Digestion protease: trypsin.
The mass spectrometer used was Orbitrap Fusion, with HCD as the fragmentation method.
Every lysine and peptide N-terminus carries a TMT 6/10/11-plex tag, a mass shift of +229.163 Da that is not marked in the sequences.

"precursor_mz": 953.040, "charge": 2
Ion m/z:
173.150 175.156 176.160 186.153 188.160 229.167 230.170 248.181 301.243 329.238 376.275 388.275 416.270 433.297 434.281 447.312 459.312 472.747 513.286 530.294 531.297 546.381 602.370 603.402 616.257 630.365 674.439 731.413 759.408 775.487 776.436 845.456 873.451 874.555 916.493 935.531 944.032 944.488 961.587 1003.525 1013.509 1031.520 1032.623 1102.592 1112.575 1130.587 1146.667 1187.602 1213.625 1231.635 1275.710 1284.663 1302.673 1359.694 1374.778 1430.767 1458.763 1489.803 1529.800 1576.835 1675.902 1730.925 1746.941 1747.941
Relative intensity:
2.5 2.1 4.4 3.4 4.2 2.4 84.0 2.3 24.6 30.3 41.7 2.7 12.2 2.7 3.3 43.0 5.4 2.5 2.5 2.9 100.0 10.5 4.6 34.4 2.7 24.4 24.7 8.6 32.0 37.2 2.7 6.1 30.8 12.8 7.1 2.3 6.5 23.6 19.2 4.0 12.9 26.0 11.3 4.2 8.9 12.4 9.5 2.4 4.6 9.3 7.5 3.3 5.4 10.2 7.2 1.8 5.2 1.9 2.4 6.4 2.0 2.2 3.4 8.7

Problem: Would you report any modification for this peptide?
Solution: None.

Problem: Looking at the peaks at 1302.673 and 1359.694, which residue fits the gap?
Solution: Spacing 57.021 -> glycine (G), residue mass 57.021.

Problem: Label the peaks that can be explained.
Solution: y1 at 376.28 | y2 at 447.31 | y3 at 546.38 | y4 at 603.40 | y5 at 674.44 | y6 at 775.49 | y7 at 874.56 | y8 at 961.59 | y9 at 1032.62 | y10 at 1146.67 | y11 at 1275.71 | y12 at 1374.78 | y13 at 1489.80 | y14 at 1576.84 | b1 at 329.24 | b2 at 416.27 | b3 at 531.30 | b4 at 630.37 | b5 at 759.41 | b6 at 873.45 | b7 at 944.49 | b8 at 1031.52 | b9 at 1130.59 | b10 at 1231.64 | b11 at 1302.67 | b12 at 1359.69 | b13 at 1458.76 | b14 at 1529.80 | b3-18 at 513.29 | b8-18 at 1013.51 | b9-18 at 1112.58 | b10-18 at 1213.63 | b11-18 at 1284.66 | a1 at 301.24 | a2 at 388.28 | a4 at 602.37 | a5 at 731.41 | a6 at 845.46 | a7 at 916.49 | a8 at 1003.53 | a9 at 1102.59 | a13 at 1430.77 | precursor-18^2+ at 944.03 | intact tag at 230.17

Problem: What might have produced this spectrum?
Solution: VSDVENASVTAGVAK - 99%

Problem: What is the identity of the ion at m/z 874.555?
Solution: Peak at m/z 874.555, assigned y7: the last 7 residues (VTAGVAK), charge 1+.